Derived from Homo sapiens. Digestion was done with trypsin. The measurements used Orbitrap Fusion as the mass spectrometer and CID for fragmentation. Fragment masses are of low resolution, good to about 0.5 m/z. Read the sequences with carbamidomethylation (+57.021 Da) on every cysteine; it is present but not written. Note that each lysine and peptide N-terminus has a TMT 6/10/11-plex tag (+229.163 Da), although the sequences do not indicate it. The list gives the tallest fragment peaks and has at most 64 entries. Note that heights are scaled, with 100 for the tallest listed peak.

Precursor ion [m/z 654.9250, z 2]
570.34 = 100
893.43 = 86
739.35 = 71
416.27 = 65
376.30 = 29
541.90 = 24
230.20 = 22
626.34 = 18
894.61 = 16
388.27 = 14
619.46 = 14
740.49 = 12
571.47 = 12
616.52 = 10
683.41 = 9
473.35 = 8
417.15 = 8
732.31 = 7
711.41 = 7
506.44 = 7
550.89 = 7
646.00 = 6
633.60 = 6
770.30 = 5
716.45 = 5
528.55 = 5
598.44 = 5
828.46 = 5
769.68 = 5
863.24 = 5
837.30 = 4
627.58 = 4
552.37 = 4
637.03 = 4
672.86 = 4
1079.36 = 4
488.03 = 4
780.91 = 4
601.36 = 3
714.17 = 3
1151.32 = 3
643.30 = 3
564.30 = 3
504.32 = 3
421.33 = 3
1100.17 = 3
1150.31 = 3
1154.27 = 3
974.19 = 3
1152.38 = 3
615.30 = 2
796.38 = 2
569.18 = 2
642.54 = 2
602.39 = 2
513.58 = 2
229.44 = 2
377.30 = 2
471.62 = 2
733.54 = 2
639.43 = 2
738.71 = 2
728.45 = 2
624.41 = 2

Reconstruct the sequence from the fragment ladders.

Precursor m/z 654.9250 at 2+ works out to 1307.835 Da neutral mass.

y ladder from the C-terminus, baseline water + proton = 19.018:
y1 376.30: +357.28 = K(+229.16)
y2 473.35: +97.05 = P
y3 570.34: +96.99 = P
y4 683.41: +113.07 = L/I
y5 796.38: +112.97 = L/I
y6 893.43: +97.05 = P
From the last y ion to the intact peptide (MH+): 415.41 = W with the terminal +229.16

b series, N-terminal residue first, counted from a proton (1.007):
b1 416.27: +415.26 = W with the terminal +229.16
b3 626.34: +210.07 = a gap, perhaps L/I + P
b4 739.35: +113.01 = L/I
Subtract the last b ion from the whole peptide (MH+, less water): 551.48 = a stretch that the mass alone does not identify

WPLLPPK is the matched peptide, and its calculated mass is 1307.837 Da. The ladders do not distinguish L from I.

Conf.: almost certain, 99%
Peak annotations: 376.30 y1, 473.35 y2, 570.34 y3, 683.41 y4, 796.38 y5, 893.43 y6, 416.27 b1, 626.34 b3, 739.35 b4, 552.37 y3-H2O, 388.27 a1, 598.44 a3, 711.41 a4, 646.00 precursor-H2O++, 377.30 y1 iso1, 417.15 b1 iso1, 571.47 y3 iso1, 740.49 b4 iso1, 894.61 y6 iso1